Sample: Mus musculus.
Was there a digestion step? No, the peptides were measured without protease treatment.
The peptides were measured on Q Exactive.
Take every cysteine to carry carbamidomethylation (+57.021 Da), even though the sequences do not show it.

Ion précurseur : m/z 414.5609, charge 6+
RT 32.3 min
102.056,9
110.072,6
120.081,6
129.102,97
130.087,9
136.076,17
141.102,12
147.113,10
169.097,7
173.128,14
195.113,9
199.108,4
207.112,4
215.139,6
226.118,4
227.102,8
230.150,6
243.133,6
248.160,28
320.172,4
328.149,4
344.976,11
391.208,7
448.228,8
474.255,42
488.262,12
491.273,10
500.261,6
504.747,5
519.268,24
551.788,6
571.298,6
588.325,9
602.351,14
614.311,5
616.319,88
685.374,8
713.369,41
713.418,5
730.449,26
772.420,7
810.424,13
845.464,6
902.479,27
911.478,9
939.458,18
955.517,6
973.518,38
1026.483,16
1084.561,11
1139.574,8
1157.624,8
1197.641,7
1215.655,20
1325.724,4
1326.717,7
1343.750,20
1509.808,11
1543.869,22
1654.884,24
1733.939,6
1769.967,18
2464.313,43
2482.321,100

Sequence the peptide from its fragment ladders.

Precursor m/z 414.5609 at 6+ works out to 2481.322 Da neutral mass.

y series, read from the C-terminus, starting from water plus a proton (19.018):
y1 147.113: +128.095 = K
y2 248.160: +101.047 = T
y4 474.255: +226.095 = a gap that fits E + P (order open)
y5 602.351: +128.096 = K
y6 730.449: +128.098 = K
y7 845.464: +115.015 = D
y8 902.479: +57.015 = G
y9 973.518: +71.039 = A
y11 1215.655: +242.137 = a gap that fits E + L/I, or K + N (order open)
y12 1343.750: +128.095 = K
y14 1543.869: +200.119 = a gap that fits L/I + S, or T + V (order open)
y16 1769.967: +226.098 = a gap that fits E + P (order open)
The whole peptide (MH+) lies 712.36 above the last y ion, matching residues not identified by this step

b series, N-terminal residue first, counted from a proton (1.007):
b2 169.097: +168.090 = a gap that fits A + P (order open)
b4 488.262: +319.165 = a gap that fits R + Y (order open)
b5 616.319: +128.057 = Q
b6 713.369: +97.050 = P
b7 810.424: +97.055 = P
b8 939.458: +129.034 = E
b9 1026.483: +87.025 = S
b10 1139.574: +113.091 = L/I
b? 1509.808: +370.234 = residues not identified by this step

Sequence with mass gaps: [gap 168.090][gap 319.165]QPPESLK[gap 242.137]AGDKK[gap 226.095]TK. L is written for L/I.

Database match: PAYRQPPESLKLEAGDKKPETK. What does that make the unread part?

PA weighs 168.090, for the gap of 168.090.
YR weighs 319.164, for the gap of 319.165.
LE weighs 242.127, for the gap of 242.137.
PE weighs 226.095, for the gap of 226.095.
Its calculated mass is 2481.323 Da, and the precursor gives 2481.322.

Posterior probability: 0.99
Assigned peaks:
m/z 102.06: immonium E
m/z 129.10: y1-18
m/z 130.09: y1-17
m/z 136.08: immonium Y
m/z 141.10: a2
m/z 147.11: y1
m/z 169.10: b2
m/z 195.11: int PP
m/z 199.11: int PE-28
m/z 215.14: int LE-28
m/z 226.12: int QP
m/z 227.10: int PE
m/z 230.15: y2-18
m/z 243.13: int LE
m/z 248.16: y2
m/z 320.17: int YR
m/z 328.15: int PET
m/z 391.21: int AYR
m/z 448.23: int YRQ
m/z 474.26: y4
m/z 488.26: b4
m/z 504.75: b9-18^2
m/z 519.27: int AYRQ
m/z 551.79: y10^2
m/z 588.33: a5
m/z 602.35: y5
m/z 616.32: b5
m/z 685.37: a6
m/z 713.37: b6
m/z 713.42: y6-17
m/z 730.45: y6
m/z 810.42: b7
m/z 845.46: y7
m/z 902.48: y8
m/z 911.48: a8
m/z 939.46: b8
m/z 955.52: y9-18
m/z 973.52: y9
m/z 1026.48: b9
m/z 1084.56: y10-18
m/z 1139.57: b10
m/z 1157.62: y20^2
m/z 1197.64: y11-18
m/z 1215.66: y11
m/z 1325.72: y12-18
m/z 1326.72: y12-17
m/z 1343.75: y12
m/z 1509.81: b13
m/z 1543.87: y14
m/z 1654.88: y15-18
m/z 1769.97: y16
m/z 2482.32: prec